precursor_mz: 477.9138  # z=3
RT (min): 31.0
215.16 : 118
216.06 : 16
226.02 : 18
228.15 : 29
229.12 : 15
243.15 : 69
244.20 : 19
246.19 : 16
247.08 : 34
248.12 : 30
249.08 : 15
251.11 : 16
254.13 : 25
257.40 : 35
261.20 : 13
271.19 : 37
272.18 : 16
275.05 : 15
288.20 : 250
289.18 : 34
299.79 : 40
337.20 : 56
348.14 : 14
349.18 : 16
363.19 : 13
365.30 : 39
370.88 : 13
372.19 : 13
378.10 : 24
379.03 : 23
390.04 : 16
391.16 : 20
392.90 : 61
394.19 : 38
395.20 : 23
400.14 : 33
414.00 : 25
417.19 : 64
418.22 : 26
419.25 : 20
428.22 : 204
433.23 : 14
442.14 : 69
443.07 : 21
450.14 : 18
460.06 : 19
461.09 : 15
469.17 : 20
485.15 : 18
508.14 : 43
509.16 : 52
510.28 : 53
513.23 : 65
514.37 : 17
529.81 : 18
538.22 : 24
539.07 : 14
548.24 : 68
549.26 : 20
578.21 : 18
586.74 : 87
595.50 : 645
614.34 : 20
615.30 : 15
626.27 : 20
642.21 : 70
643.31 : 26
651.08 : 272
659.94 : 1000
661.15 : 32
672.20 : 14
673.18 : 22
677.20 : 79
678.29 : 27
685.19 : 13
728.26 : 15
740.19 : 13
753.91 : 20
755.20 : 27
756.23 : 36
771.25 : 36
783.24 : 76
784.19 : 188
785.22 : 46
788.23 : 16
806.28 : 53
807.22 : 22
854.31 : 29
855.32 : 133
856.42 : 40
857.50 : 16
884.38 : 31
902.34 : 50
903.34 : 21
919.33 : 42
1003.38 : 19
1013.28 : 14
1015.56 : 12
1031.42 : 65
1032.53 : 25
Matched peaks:
y2	288.20
y3	417.19
y4	548.24
y5	677.20
y6	806.28
y7	919.33
y8++	538.22
y9++	595.50
y10++	659.94
b2	243.15
b4	513.23
b7	884.38
y3-NH3	400.14
a2	215.16
y9-NH3++ or y9-H2O++	586.74
y10-H2O++ or y10-NH3++	651.08
b4 13C	514.37
y4 13C	549.26
y5 13C	678.29
y6 13C	807.22
ID: IENRIEEMEIR
Certainty: 99%
PTMs: none; Formula: C59H102N18O21S; Precursor error: +0.6 ppm; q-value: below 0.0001; Taxon: Bacillus subtilis; Precursor neutral mass: 1430.720 Da; Order not fixed by the main ion series: I10-R11

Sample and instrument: The sample analysed here came from Bacillus subtilis subsp. subtilis NCIB 3610 = ATCC 6051 = DSM 10. Sample details: strain: NCIB 3610; material: pellicle biofilm cells; time: 28 h. enzyme=trypsin. The technique used to fragment the peptides was HCD. Fragment tolerance: 0.5 m/z.